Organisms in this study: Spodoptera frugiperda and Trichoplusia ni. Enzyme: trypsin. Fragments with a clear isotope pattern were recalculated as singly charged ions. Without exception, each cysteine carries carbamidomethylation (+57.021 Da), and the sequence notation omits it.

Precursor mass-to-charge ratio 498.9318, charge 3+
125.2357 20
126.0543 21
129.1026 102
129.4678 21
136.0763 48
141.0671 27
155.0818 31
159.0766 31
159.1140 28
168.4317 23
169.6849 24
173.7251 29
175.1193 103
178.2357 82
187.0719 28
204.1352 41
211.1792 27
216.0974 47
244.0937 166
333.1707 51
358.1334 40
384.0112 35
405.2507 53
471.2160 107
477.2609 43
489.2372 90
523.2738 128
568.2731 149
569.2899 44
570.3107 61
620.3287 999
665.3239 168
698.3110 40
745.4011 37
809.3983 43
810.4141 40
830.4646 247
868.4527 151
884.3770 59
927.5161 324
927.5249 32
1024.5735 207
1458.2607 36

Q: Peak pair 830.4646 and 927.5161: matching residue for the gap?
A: The step is 97.0515; proline (P) has residue mass 97.0528 and matches it.

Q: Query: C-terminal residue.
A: Arginine (R)

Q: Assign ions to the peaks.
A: y(5)+ at 620.3287 | y(8)+ at 927.5161 | y(7)+ at 830.4646 | y(9)+ at 1024.5735 | b(6)+ at 665.3239 | b(2)+ at 244.0937 | b(5)+ at 568.2731 | y(4)+ at 523.2738 | b(4)+ at 471.2160 | y(1)+ at 175.1193 | int(IPPP) at 405.2507 | a(2)+ at 216.0974 | b(3)+ at 358.1334

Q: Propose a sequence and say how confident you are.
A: NENIPPPLPPNHR (prob. 99%)

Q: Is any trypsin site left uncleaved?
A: None present.

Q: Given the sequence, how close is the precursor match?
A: The computed m/z is 498.9319; the error is therefore -0.2 ppm.

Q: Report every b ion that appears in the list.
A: b2, b3, b4, b5 and b6.

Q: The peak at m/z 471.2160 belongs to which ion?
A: For m/z 471.2160, the assignment is b(4)+: the first 4 residues (NENI), charge 1+.